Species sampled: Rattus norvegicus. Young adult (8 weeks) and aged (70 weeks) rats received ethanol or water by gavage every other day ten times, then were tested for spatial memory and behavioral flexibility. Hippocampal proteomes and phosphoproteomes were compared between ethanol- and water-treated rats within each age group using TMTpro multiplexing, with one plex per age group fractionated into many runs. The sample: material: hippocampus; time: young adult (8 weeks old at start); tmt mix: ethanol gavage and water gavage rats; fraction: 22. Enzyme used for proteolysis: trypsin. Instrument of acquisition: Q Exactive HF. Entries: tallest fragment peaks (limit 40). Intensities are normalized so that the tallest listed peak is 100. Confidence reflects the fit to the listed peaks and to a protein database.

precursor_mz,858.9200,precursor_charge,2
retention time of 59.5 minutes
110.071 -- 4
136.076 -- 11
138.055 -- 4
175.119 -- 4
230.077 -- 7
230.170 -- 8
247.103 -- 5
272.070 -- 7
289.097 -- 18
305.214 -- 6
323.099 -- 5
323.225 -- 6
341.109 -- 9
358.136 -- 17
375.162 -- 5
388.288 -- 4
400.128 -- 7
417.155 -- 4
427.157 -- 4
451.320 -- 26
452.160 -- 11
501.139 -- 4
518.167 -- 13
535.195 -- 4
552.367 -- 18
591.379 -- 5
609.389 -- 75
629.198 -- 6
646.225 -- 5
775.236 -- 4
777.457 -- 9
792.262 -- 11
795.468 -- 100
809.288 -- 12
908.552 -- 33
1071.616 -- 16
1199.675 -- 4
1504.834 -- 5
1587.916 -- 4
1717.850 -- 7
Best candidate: DNQC(cam)QYIWGTK(tmtpro), probability 0.99
Modifications: carbamidomethylation on C4 and a TMTpro tag on K11; Calculated mass: 1715.8262 Da; Precursor error: -0.4 ppm; Intensity explained: 83%; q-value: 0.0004
Fragment annotation:
136.08: imm Y
230.08: b2+
289.10: int. QC(cam)
305.21: tag ion
341.11: b3-NH3+
358.14: b3+
417.16: int. QC(cam)Q
451.32: y1+
452.16: int. C(cam)QY
501.14: b4-NH3+
518.17: b4+
552.37: y2+
591.38: y3-H2O+
609.39: y3+
629.20: b5-NH3+
646.23: b5+
777.46: y4-H2O+
792.26: b6-NH3+
795.47: y4+
809.29: b6+
908.55: y5+
1071.62: y6+
1199.68: y7+